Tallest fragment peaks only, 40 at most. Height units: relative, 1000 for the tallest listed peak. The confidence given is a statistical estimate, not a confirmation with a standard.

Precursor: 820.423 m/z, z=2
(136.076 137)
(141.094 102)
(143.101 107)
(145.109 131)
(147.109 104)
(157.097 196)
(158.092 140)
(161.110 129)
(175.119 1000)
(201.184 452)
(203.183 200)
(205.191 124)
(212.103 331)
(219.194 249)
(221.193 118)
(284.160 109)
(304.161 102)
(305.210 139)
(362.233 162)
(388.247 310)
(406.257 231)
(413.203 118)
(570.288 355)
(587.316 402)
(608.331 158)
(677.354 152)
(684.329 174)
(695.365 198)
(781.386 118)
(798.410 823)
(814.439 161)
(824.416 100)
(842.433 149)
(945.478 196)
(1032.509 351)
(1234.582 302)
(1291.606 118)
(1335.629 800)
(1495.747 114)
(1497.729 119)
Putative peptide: (itraq8)-TW(ox)SFPNPSVER
Confidence in the match: 0.90
Elemental formula: C67[13C]7H110N19[15N]O22; Explained intensity: 61%; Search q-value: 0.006; Observed mass: 1638.831 Da; Order not shown by the fragments: P5-N6, P7-V9
Assignments: 158.09 y1-NH3, 175.12 y1, 212.10 internal PN, 284.16 internal PSV, 304.16 y2, 305.21 whole tag, 406.26 b1, 413.20 internal PSVE, 570.29 y5-NH3, 587.32 y5, 608.33 b2, 677.35 b3-H2O, 684.33 y6-NH3, 695.37 b3, 781.39 y7-NH3, 798.41 y7, 814.44 a4, 824.42 b4-H2O, 842.43 b4, 945.48 y8, 1032.51 y9, 1234.58 y10

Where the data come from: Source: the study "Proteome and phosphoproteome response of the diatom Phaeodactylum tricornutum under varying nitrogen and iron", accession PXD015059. The material is from Phaeodactylum tricornutum. The diatom Phaeodactylum tricornutum was grown under varying iron levels over a diel cycle, or under short-term nitrogen changes with different nitrogen sources. The proteome and phosphoproteome were profiled with iTRAQ labelling to find phosphorylation changes tied to nutrient status. Sample details: material: cells. Protein cleavage by trypsin. Instrument for these spectra: LTQ Orbitrap Velos.